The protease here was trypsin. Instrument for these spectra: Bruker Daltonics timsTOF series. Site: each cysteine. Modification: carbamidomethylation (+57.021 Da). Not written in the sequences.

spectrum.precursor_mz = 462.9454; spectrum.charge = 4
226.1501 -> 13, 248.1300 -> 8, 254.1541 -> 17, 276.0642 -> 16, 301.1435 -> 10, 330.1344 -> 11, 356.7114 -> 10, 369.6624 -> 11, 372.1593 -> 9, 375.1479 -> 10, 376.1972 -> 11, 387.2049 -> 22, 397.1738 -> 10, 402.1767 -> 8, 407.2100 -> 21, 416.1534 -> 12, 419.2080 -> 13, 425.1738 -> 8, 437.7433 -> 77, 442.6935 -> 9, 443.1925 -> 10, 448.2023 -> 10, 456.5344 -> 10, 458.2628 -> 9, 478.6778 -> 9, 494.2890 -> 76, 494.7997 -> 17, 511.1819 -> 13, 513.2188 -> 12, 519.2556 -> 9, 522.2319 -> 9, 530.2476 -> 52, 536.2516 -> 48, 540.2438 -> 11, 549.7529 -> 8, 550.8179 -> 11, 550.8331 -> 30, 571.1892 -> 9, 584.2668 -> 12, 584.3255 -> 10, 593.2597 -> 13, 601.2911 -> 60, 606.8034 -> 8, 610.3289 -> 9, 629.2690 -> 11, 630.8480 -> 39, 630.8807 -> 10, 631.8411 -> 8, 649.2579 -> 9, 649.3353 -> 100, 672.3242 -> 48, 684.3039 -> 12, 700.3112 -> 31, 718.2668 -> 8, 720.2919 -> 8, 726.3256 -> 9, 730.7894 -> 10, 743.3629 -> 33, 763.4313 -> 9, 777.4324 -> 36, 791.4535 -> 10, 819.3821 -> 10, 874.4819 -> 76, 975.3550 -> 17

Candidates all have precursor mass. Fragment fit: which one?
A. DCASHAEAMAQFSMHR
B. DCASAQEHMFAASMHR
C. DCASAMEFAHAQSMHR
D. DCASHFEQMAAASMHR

Choice D, DCASHFEQMAAASMHR.

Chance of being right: 99%
Annotated peaks: b2 at 276.0642; y5²⁺ at 301.1435; y4-NH3 at 513.2188; y4 at 530.2476; b5 at 571.1892; y5-NH3 at 584.2668; y5 at 601.2911; y6 at 672.3242; b6 at 718.2668; y7-NH3 at 726.3256; y7 at 743.3629; b8 at 975.3550
Another precursor seems to contribute: GACLLPKIETMR/3 at m/z 463.58, with b4 at 402.1767; y4 at 536.2516; y5 at 649.3353; y6 at 777.4324; y7 at 874.4819